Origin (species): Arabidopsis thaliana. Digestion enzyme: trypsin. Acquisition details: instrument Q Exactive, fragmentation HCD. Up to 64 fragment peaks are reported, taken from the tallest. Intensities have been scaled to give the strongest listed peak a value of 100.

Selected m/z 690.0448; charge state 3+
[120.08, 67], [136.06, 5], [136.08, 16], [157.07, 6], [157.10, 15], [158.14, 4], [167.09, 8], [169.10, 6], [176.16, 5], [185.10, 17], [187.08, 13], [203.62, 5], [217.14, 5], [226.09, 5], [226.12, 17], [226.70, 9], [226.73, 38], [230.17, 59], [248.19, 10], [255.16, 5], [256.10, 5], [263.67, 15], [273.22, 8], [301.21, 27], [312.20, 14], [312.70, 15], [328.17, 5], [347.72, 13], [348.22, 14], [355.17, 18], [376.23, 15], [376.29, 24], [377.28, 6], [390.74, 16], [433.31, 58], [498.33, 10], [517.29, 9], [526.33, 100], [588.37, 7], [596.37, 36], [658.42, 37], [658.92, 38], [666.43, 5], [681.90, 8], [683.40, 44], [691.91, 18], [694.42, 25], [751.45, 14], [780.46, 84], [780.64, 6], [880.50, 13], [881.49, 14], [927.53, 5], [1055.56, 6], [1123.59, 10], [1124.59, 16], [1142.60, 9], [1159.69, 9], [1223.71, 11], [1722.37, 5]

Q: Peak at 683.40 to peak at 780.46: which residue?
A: The difference is 97.06, which corresponds to proline (P), residue mass 97.05.

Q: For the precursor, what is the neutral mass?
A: Computed: 2067.113 Da. Method: (m/z − 1.00728) × 3.

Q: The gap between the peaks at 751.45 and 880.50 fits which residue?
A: It works out to 129.05, which fits glutamate (E) (residue mass 129.04).

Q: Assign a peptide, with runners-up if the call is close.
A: (tmt)-APQPAGESSSFPSYGK(tmt)
Posterior probability: 99%
Next best: none close

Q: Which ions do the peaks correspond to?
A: 376.29 -> y1 | 433.31 -> y2 | 596.37 -> y3 | 683.40 -> y4 | 780.46 -> y5 | 390.74 -> y5^2 | 927.53 -> y6 | 301.21 -> b1 | 526.33 -> b3 | 694.42 -> b5 | 751.45 -> b6 | 880.50 -> b7 | 1123.59 -> b10-H2O | 273.22 -> a1 | 498.33 -> a3 | 666.43 -> a5 | 157.10 -> int(PS-CO) | 167.09 -> int(PS-H2O) | 169.10 -> int(PA) | 185.10 -> int(PS) | 187.08 -> int(GE) | 226.12 -> int(PQ) | 355.17 -> int(PAGE) | 120.08 -> immonium F | 136.08 -> immonium Y | 230.17 -> cleaved tag | 377.28 -> y1 M+1 | 881.49 -> b7 M+1

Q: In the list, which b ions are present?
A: b1, b3, b5, b6 and b7.

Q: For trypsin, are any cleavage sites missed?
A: No missed sites.

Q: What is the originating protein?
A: Protein PLASTID TRANSCRIPTIONALLY ACTIVE 12, chloroplastic (PTAC12, F4IHY7), residues 127 to 142.

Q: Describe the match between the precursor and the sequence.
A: The deviation from the calculated m/z of 690.0299 is +21.6 ppm.